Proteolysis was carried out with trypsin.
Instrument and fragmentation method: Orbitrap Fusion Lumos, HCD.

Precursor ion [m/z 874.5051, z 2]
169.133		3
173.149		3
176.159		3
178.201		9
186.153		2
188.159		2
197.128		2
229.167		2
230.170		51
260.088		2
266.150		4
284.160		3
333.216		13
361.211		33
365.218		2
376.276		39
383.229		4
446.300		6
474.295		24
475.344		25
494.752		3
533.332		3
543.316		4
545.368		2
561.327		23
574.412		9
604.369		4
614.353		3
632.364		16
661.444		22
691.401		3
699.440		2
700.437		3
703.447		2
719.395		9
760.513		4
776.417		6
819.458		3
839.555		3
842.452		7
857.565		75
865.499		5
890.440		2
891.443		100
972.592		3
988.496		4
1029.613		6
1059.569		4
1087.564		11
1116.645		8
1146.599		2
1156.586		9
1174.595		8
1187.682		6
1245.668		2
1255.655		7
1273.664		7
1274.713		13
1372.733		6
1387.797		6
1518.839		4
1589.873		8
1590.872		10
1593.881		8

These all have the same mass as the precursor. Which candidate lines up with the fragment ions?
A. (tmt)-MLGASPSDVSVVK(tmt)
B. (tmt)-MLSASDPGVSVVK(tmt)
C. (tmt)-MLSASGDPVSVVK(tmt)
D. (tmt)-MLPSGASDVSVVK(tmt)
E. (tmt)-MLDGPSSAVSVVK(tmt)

C, sequence (tmt)-MLSASGDPVSVVK(tmt). Matches (b and y ions) = 14 for A, 20 for B, 24 for C, 14 for D and 14 for E.

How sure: 99%
Assignments: 169.133 (internal PV-CO), 197.128 (internal PV), 230.170 (cleaved tag), 260.088 (internal SGD), 266.150 (internal PVS-H2O), 284.160 (internal PVS), 333.216 (a1+), 361.211 (b1+), 376.276 (y1+), 383.229 (internal PVSV), 446.300 (a2+), 474.295 (b2+), 475.344 (y2+), 533.332 (a3+), 543.316 (b3-H2O+), 561.327 (b3+), 574.412 (y3+), 604.369 (a4+), 614.353 (b4-H2O+), 632.364 (b4+), 661.444 (y4+), 691.401 (a5+), 719.395 (b5+), 760.513 (y5+), 776.417 (b6+), 839.555 (y6-H2O+), 857.565 (y6+), 865.499 (prec-H2O++), 891.443 (b7+), 972.592 (y7+), 988.496 (b8+), 1029.613 (y8+), 1059.569 (a9+), 1087.564 (b9+), 1116.645 (y9+), 1146.599 (a10+), 1156.586 (b10-H2O+), 1174.595 (b10+), 1187.682 (y10+), 1245.668 (a11+), 1255.655 (b11-H2O+), 1273.664 (b11+), 1274.713 (y11+), 1372.733 (b12+), 1387.797 (y12+)